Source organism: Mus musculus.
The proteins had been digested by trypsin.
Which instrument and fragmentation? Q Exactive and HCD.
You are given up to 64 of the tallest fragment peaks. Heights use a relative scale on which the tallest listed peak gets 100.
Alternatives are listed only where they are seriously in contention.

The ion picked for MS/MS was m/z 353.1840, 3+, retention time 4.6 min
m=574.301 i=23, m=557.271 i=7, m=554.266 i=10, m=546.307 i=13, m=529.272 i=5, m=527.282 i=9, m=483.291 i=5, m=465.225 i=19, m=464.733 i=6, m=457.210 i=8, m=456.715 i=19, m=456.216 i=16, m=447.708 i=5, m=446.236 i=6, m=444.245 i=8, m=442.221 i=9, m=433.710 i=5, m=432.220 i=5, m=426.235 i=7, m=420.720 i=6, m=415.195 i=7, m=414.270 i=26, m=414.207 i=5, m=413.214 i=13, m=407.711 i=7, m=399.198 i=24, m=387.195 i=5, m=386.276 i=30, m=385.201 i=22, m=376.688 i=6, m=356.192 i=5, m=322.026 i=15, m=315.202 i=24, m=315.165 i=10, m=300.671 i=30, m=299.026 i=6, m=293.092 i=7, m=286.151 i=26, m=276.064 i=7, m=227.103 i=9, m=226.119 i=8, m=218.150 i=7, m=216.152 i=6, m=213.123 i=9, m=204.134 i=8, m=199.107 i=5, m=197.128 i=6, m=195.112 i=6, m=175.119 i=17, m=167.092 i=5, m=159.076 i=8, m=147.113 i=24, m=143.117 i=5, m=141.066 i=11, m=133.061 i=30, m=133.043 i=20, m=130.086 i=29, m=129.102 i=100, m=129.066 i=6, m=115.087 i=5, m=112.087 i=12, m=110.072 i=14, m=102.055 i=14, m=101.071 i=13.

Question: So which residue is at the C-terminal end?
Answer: Lysine (K)

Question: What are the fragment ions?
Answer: {"147.113": "y1 +K", "286.151": "b2 +RE", "415.195": "b3 +E", "399.198": "b6++ +RPE", "456.216": "b7++ +N", "129.102": "y1-H2O", "130.086": "y1-NH3", "442.221": "y7-H2O++", "554.266": "b4-NH3", "447.708": "b7-NH3++", "387.195": "a3", "529.272": "p++", "102.055": "imm(E)", "112.087": "imm(R-NH3)"}

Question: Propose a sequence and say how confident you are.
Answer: REERPENK
Posterior probability: 98%